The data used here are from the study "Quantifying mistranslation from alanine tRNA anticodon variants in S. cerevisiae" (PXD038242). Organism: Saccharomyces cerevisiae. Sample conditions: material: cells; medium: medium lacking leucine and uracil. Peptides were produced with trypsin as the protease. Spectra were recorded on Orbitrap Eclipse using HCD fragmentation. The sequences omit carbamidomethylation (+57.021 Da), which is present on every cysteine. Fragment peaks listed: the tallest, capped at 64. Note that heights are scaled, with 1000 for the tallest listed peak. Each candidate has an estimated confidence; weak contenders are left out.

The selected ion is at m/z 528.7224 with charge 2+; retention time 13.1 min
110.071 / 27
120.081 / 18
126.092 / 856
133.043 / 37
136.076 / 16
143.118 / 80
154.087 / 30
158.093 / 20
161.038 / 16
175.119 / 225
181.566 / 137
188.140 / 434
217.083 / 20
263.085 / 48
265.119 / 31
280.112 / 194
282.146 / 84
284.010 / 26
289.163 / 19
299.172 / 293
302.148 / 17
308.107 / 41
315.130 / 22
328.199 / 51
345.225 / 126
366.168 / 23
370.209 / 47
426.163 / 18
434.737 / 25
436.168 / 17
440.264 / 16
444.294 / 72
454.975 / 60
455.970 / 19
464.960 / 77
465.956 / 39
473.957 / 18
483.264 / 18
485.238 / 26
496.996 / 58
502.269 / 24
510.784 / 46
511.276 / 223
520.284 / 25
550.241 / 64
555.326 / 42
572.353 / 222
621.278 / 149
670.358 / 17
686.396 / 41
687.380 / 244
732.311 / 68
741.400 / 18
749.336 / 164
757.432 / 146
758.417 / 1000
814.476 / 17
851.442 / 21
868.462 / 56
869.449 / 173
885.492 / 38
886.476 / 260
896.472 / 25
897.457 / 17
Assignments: y1 +R at 175.119 | y2 +N at 289.163 | y4 +TC at 550.241 | y5 +A at 621.278 | y6 +Q at 749.336 | b2 +CF at 308.107 | b3 +Q at 436.168 | y1-NH3 at 158.093 | y6-NH3 at 732.311 | y6-H2O^2 at 366.168 | a1 at 133.043 | a2 at 280.112 | imm F at 120.081
Call: CFQATCNR (confidence 0.99)
PTMs: only the fixed ones | Chemical formula: C41H65N15O14S2 | Error: +2.4 ppm | Explained intensity: 16% | Backbone bonds with an ion: 5 of 7 | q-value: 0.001 | Organism: Saccharomyces cerevisiae | Termini: one end was not made by the enzyme | Residues the ladder does not order: C1-F2, T5-C6